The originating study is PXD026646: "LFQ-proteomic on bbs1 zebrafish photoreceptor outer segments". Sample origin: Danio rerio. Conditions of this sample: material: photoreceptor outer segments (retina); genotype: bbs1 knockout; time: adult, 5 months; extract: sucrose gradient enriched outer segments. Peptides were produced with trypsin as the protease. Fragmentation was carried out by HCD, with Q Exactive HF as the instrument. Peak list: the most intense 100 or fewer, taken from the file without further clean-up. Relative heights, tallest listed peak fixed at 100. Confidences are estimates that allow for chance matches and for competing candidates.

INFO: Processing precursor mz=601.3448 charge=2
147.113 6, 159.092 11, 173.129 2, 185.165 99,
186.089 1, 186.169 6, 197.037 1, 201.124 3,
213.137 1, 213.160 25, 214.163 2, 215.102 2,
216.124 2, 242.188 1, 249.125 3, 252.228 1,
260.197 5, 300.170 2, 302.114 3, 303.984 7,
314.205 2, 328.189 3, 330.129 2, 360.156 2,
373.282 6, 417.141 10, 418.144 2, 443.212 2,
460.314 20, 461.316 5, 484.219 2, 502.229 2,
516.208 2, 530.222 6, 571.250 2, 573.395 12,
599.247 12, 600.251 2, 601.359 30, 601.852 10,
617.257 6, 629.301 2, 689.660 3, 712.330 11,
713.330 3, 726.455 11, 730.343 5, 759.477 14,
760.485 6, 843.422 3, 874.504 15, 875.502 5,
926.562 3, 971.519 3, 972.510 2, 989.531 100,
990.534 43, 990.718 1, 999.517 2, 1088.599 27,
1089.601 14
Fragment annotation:
y1 +K	147.113
y2 +L	260.197
y3 +L	373.282
y4 +S	460.314
y5 +I	573.395
y6 +W	759.477
y7 +D	874.504
y8 +D	989.531
y9 +V	1088.599
b2 +IV	213.160
b3 +D	328.189
b4 +D	443.212
y2-H2O	242.188
y8-H2O	971.519
y8-NH3	972.510
a2	185.165
int(IS-CO)	173.129
int(IS)	201.124
int(VD)	215.102
int(WI)	300.170
int(DW)	302.114
int(ISL)	314.205
int(VDD)	330.129
int(DDW)	417.141
int(DWIS)	502.229
int(VDDW)	516.208
int(DDWI)	530.222
imm. W	159.092
a2+i	186.169
b2+i	214.163
int(DDW)+i	418.144
y4+i	461.316
y6+i	760.485
y7+i	875.502
y8+i	990.534
y9+i	1089.601
Best candidate: IVDDWISLLK
P(correct): 99%
Formula: C57H92N12O16
Calculated mass: 1200.6754 Da
Error: -0.3 ppm
Explained intensity: 79%
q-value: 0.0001
Protein: Protein tyrosine phosphatase 4A3b (ptp4a3b, E7FA22)
Residues: 80-89
Organism: Danio rerio
Order taken from the database: none